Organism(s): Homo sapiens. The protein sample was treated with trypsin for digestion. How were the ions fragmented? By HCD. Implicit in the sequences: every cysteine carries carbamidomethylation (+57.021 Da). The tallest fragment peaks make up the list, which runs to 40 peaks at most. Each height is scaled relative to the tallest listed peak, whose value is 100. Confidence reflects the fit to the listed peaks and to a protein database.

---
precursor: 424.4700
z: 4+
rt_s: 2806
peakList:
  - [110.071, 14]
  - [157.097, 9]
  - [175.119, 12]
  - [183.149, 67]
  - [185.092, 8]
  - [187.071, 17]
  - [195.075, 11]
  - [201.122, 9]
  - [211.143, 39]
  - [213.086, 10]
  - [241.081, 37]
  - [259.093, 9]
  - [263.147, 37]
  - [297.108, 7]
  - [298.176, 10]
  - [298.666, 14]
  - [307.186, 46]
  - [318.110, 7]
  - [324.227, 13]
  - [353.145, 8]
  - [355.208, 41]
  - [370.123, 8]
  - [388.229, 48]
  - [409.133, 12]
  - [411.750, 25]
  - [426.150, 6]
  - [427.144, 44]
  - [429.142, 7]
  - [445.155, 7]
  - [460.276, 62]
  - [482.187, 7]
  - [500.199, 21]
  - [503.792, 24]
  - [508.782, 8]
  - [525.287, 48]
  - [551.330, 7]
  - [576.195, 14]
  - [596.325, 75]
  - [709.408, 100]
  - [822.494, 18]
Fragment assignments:
175.12 y1 +R
388.23 y4 +GGV
525.29 y5 +H
263.15 y5++
596.33 y6 +A
298.67 y6++
709.41 y7 +L
355.21 y7++
822.49 y8 +I
411.75 y8++
460.28 y9++ +P
307.19 y9+++
503.79 y10++ +S
259.09 b2 +EE
445.16 b4 +EG
576.20 b5 +M
551.33 y11-H2O++
241.08 b2-H2O
370.12 b3-H2O
427.14 b4-H2O
157.10 int(GV)
183.15 int(PI-CO)
185.09 int(SP)
187.07 int(EG)
201.12 int(LS)
211.14 int(PI)
298.18 int(LSP)
318.11 int(EGM)
324.23 int(PIL)
110.07 imm H
Call: EEEGMLSPILAHGGVR (90%)
Molecular formula: C72H119N21O24S
Error: +3.0 ppm
Matched intensity: 90%
Cleavages seen: 11 of 15
Protein: AP-1 complex subunit mu-1 (AP1M1, Q9BXS5)
Residues: 41-56
Observed mass: 1693.851 Da